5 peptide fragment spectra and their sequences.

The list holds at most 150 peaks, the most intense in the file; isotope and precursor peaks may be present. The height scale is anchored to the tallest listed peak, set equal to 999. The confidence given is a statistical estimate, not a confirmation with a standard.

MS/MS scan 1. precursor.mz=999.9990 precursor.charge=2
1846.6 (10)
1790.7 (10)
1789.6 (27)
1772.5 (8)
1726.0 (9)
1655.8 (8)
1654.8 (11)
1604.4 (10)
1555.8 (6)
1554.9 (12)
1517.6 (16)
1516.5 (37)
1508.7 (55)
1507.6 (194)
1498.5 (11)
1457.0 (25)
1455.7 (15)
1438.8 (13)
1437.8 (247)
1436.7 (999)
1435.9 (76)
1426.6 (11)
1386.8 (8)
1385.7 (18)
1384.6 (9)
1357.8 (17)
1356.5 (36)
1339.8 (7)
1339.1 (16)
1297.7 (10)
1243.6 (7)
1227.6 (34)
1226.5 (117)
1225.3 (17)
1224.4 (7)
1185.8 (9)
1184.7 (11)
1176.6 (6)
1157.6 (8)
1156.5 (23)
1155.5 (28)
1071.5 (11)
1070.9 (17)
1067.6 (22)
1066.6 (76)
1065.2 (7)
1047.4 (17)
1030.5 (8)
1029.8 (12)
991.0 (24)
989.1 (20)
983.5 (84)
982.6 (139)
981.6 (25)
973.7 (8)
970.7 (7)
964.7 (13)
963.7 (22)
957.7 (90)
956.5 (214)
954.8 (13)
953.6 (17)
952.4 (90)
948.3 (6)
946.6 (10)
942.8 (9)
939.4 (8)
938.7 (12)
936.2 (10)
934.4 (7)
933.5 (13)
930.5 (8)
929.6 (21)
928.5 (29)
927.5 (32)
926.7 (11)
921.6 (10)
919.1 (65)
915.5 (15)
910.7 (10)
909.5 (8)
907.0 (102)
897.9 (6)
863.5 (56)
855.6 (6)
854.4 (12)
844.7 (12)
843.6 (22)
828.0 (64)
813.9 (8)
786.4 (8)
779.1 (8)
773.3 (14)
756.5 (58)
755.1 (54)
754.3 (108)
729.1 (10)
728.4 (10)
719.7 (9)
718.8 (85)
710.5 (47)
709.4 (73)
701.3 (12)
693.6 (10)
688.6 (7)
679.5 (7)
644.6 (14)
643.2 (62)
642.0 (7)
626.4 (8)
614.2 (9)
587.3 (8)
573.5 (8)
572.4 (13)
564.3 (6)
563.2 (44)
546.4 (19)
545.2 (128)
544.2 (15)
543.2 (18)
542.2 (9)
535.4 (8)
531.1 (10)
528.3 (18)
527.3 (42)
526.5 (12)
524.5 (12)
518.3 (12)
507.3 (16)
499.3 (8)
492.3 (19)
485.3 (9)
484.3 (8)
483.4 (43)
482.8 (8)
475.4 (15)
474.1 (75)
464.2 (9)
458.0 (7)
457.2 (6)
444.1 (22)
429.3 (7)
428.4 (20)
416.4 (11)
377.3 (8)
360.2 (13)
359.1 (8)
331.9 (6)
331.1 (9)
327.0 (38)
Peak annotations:
483.4	y4
643.2	y5 +C(+57.02)
756.5	y6 +L
952.4	y8 +PV
1066.6	y9 +N
1226.5	y10 +C(+57.02)
1436.7	y12 +PI
718.8	y12²⁺
1507.6	y13 +A
754.3	y13²⁺
828.0	y14²⁺ +F
863.5	y15²⁺ +A
907.0	y16²⁺ +S
956.5	y17²⁺ +V
563.2	b6
1356.5	b13
327.0	b4-H2O
474.1	b5-H2O
545.2	b6-H2O
991.0	parent-H2O²⁺
484.3	y4 M+1
546.4	b6-H2O M+1
564.3	b6 M+1
953.6	y8 M+1
1067.6	y9 M+1
1227.6	y10 M+1
1437.8	y12 M+1
1508.7	y13 M+1
Peptide call: SVSAFAPIC(+57.02)NPVLC(+57.02)SWGK(+6.02)
Certainty: secure, 99%
Theoretical neutral mass: 1997.9799 Da | Intensity explained: 60% | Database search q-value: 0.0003 | From protein: S-formylglutathione hydrolase (Esd, Q9R0P3) | Protein positions: 168-185 | Organism: Mus musculus

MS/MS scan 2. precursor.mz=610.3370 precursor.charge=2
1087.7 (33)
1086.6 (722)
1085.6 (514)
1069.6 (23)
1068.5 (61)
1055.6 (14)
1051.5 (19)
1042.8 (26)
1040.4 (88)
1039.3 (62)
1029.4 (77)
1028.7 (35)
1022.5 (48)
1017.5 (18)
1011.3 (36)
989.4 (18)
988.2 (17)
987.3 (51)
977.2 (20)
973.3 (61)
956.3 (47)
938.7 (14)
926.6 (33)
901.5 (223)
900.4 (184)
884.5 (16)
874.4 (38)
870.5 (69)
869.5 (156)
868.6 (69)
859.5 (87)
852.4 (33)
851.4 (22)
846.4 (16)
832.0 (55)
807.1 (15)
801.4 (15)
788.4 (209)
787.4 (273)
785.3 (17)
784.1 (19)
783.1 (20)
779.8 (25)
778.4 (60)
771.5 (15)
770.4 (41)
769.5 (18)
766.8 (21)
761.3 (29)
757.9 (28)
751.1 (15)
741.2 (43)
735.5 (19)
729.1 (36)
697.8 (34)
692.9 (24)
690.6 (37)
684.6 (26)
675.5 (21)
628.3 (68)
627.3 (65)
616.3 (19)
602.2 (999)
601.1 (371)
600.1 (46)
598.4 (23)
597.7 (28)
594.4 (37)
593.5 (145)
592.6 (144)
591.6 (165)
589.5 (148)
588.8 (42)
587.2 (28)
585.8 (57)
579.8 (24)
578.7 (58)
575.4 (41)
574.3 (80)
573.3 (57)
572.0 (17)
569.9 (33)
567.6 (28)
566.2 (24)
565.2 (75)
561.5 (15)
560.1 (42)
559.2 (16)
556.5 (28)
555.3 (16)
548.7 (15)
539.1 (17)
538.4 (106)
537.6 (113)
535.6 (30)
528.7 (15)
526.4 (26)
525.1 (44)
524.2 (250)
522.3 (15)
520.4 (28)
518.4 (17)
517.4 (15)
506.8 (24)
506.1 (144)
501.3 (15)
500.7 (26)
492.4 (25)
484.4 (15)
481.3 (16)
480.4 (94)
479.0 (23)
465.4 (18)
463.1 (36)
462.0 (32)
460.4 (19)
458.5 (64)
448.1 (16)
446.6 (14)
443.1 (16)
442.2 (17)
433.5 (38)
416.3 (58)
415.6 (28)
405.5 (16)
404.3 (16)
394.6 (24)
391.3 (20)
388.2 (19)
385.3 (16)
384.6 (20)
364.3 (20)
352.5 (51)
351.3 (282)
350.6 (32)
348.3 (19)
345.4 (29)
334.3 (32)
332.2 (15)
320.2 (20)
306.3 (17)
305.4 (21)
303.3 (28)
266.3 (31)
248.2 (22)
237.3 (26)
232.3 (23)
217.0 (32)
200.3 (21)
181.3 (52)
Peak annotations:
181.3	y1 +R(+6.02)
351.3	y3 +GL
480.4	y4 +E
787.4	y6 +C(+57.02)F
900.4	y7 +L
1085.6	y9 +GQ
593.5	b5
869.5	b7 +FE
334.3	y3-NH3
770.4	y6-NH3
1068.5	y9-NH3
416.3	b4-NH3
852.4	b7-NH3
1022.5	b9-NH3
601.1	parent-H2O²⁺
602.2	parent-NH3²⁺
352.5	y3 M+1
481.3	y4 M+1
594.4	b5 M+1
771.5	y6-NH3 M+1
870.5	b7 M+1
1069.6	y9-NH3 M+1
Peptide call: K(+6.02)GQLC(+57.02)FEGLR(+6.02)
Certainty: secure, 99%
Theoretical neutral mass: 1218.6582 Da | Intensity explained: 38% | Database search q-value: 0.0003 | From protein: Plectin (Plec, Q9QXS1) | Protein positions: 3113-3122 | Organism: Mus musculus

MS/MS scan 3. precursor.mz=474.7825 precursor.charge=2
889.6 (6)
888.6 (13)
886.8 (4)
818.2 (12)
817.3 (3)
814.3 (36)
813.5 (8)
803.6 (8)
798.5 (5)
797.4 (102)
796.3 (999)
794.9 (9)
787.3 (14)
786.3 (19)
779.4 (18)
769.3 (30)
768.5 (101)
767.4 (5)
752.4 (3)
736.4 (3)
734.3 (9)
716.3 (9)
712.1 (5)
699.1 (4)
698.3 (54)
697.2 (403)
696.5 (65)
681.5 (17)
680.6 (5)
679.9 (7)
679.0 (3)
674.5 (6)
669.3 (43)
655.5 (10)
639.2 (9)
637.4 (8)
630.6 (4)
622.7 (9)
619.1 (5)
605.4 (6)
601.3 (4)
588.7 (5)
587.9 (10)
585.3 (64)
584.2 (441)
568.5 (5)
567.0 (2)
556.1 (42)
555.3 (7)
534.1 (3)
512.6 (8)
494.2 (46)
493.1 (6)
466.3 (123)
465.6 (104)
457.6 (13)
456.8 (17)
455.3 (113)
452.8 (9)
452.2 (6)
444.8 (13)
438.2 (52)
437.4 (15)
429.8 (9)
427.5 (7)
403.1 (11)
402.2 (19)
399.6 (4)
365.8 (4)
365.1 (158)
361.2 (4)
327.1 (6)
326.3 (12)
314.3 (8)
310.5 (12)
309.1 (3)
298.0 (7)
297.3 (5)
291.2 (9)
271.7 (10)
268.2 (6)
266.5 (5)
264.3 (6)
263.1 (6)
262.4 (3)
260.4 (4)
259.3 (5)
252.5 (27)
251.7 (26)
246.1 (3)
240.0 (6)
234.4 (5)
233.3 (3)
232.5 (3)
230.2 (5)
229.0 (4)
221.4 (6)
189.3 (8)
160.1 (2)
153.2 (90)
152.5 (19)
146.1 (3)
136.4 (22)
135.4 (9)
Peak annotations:
365.1	y3 +IVK(+6.02)
494.2	y4 +E
455.3	b3 +R(+6.02)YE
584.2	b4 +E
697.2	b5 +I
796.3	b6 +V
438.2	b3-NH3
556.1	a4
669.3	a5
768.5	y6-H2O or a6
465.6	parent-H2O²⁺
585.3	b4 M+1
698.3	b5 M+1
797.4	b6 M+1
Peptide call: R(+6.02)YEEIVK(+6.02)
Certainty: secure, 99%
Theoretical neutral mass: 947.5479 Da | Intensity explained: 73% | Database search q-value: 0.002 | From protein: Elongation factor 1-alpha 1 (Eef1a1, P10126) | Protein positions: 166-172 | Organism: Mus musculus

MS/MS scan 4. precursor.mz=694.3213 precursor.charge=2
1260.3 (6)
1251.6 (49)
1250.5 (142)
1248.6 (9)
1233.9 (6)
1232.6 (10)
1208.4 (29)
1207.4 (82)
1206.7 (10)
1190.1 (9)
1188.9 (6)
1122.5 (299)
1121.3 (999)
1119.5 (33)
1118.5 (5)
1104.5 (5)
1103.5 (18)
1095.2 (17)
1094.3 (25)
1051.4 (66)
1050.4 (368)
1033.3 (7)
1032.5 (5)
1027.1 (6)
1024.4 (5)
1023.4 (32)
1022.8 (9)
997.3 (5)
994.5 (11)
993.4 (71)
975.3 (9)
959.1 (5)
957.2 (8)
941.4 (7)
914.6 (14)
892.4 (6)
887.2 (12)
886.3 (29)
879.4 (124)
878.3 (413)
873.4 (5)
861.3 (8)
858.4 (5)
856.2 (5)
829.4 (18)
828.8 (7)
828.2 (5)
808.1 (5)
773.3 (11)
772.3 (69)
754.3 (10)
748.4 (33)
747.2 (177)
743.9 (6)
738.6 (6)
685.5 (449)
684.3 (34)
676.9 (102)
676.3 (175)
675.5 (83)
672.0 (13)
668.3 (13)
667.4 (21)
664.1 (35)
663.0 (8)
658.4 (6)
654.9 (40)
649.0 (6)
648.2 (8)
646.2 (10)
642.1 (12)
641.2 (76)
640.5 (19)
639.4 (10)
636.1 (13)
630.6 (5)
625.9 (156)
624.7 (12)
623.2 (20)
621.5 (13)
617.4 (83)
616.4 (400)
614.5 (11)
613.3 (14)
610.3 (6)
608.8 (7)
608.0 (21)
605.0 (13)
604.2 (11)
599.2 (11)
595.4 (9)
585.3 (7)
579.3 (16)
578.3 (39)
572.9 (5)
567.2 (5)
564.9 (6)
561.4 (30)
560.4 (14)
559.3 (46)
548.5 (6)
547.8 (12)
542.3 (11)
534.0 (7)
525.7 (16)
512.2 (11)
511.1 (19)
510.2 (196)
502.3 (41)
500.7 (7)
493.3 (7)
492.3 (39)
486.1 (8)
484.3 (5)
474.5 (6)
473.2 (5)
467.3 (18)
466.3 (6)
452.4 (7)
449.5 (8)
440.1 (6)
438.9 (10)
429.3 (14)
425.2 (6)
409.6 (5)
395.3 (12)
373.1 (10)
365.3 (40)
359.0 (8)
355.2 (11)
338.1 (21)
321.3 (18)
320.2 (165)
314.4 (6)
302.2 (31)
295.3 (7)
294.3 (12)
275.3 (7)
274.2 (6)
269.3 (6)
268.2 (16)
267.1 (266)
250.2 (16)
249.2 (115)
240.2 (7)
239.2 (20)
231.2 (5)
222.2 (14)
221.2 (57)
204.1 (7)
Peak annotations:
365.3	y3 +AIR(+6.02)
502.3	y4 +H
559.3	y5 +G
616.4	y6 +G
747.2	y7 +M
878.3	y8 +M
993.4	y9 +D
1050.4	y10 +G
1121.3	y11 +A
561.4	y11²⁺
1250.5	y12 +E
625.9	y12²⁺
267.1	b2 +HE
338.1	b3 +A
510.2	b5 +GD
641.2	b6 +M
772.3	b7 +M
886.3	b9 +GG
1023.4	b10 +H
1094.3	b11 +A
1207.4	b12 +I
320.2	b3-H2O
492.3	b5-H2O
239.2	a2
685.5	parent-H2O²⁺
493.3	b5-H2O M+1
511.1	b5 M+1
560.4	y5 M+1
617.4	y6 M+1
642.1	b6 M+1
773.3	b7 M+1
879.4	y8 M+1
887.2	b9 M+1
994.5	y9 M+1
1024.4	b10 M+1
1051.4	y10 M+1
1095.2	b11 M+1
1208.4	b12 M+1
1251.6	y12 M+1
Peptide call: HEAGDMMGGHAIR(+6.02)
Certainty: secure, 99%
Theoretical neutral mass: 1386.6228 Da | Intensity explained: 71% | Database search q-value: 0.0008 | From protein: Cathepsin B (Ctsb, P10605) | Protein positions: 269-281 | Organism: Mus musculus

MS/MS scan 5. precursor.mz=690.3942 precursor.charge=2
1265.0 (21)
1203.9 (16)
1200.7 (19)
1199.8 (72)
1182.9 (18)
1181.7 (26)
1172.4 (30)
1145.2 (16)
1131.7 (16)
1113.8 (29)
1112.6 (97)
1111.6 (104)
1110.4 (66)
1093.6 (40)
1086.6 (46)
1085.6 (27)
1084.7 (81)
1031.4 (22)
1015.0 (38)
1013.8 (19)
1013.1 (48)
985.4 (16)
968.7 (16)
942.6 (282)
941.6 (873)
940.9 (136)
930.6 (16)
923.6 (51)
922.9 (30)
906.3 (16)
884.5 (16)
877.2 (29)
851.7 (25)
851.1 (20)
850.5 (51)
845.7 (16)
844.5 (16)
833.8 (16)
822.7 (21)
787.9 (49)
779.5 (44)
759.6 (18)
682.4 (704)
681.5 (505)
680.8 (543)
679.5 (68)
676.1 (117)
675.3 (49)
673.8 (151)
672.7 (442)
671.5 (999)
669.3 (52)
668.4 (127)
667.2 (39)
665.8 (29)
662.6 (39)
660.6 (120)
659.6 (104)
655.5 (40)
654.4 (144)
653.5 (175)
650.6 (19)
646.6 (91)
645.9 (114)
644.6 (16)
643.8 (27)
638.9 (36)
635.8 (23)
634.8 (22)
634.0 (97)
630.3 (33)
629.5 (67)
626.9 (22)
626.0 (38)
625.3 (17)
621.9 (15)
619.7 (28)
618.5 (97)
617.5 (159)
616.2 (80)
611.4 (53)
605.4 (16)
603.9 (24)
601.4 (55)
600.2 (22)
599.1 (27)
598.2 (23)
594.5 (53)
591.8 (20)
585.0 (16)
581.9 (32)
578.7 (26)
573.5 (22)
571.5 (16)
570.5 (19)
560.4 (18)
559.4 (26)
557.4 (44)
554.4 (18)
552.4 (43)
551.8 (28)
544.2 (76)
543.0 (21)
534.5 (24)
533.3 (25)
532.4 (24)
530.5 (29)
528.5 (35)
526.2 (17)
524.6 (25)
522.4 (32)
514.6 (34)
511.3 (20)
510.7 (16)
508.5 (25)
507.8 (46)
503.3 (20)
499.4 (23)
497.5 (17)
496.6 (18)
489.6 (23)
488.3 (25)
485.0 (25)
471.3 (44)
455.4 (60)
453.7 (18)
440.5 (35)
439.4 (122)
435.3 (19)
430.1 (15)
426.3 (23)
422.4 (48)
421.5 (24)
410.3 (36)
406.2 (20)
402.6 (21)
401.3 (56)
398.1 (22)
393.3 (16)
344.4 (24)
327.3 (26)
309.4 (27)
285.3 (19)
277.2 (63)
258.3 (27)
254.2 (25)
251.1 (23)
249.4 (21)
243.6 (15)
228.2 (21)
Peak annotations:
530.5	y4
601.4	y5 +A
941.6	y9
634.0	y11²⁺ +YR(+6.02)
277.2	b2 +LY
439.4	b3 +R(+6.02)
779.5	b7
850.5	b8 +A
1199.8	b11 +YVS
923.6	y9-H2O
421.5	b3-H2O
422.4	b3-NH3
1181.7	b11-H2O
508.5	a4
1084.7	a10
682.4	parent-NH3²⁺
440.5	b3 M+1
942.6	y9 M+1
1182.9	b11-H2O M+1
1200.7	b11 M+1
Peptide call: LYR(+6.02)PGSVAYVSR(+6.02)
Certainty: secure, 99%
Theoretical neutral mass: 1378.7760 Da | Intensity explained: 27% | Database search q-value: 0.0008 | From protein: ATP-citrate synthase (Acly, Q91V92) | Protein positions: 641-652 | Organism: Mus musculus

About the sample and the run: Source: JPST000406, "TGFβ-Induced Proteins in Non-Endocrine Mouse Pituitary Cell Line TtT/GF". This one is from Mus musculus. Cleaved with trypsin. Acquisition instrument: LTQ Orbitrap. The fragment scans are low resolution (about ±0.5 m/z).